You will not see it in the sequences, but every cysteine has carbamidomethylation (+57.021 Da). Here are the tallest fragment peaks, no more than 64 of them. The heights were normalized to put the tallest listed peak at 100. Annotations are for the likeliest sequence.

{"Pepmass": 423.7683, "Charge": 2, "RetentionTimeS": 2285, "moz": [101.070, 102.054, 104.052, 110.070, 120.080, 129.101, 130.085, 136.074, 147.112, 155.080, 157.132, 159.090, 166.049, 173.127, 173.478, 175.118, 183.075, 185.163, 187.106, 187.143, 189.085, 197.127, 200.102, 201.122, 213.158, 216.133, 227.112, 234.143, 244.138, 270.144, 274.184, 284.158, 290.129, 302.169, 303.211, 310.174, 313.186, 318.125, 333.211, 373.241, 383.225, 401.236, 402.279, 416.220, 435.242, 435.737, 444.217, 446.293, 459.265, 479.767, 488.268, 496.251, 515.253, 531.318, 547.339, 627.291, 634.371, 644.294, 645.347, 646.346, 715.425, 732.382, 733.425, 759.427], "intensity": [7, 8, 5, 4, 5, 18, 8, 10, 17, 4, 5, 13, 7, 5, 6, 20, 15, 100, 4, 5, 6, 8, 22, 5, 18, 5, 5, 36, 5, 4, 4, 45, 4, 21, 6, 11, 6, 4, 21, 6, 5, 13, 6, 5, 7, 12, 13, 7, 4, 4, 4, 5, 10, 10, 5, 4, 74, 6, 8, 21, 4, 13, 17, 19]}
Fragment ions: 147.112 -> y1; 234.143 -> y2; 333.211 -> y3; 446.293 -> y4; 547.339 -> y5; 634.371 -> y6; 213.158 -> b2; 401.236 -> b4; 129.101 -> y1-H2O; 130.085 -> y1-NH3; 216.133 -> y2-H2O; 715.425 -> y7-H2O; 383.225 -> b4-H2O; 185.163 -> a2; 373.241 -> a4; 284.158 -> STL-H2O internal; 302.169 -> STL internal
First choice: LVSTLVSK
Conf.: confident
Chemical formula: C38H71N9O12; Share of listed intensity explained: 51%; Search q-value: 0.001; Protein's organism: Labeo rohita; Order taken from the database: L1-V2
Probably mixed in: AQLAQLDEVKR (3+, m/z 424.24): 175.118 -> y1; 200.102 -> b2; 303.211 -> y2; 313.186 -> b3; 402.279 -> y3; 531.318 -> y4; 646.346 -> y5; 759.427 -> y6

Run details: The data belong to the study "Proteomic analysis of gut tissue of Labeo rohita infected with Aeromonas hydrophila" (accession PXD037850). The material is from Labeo rohita. Conditions of this sample: material: intestine tissue; treatment: vehicle (PBS injection); time: 48 hours post infection. Proteins were cut into peptides with trypsin. Run on Orbitrap Fusion, fragmented with HCD.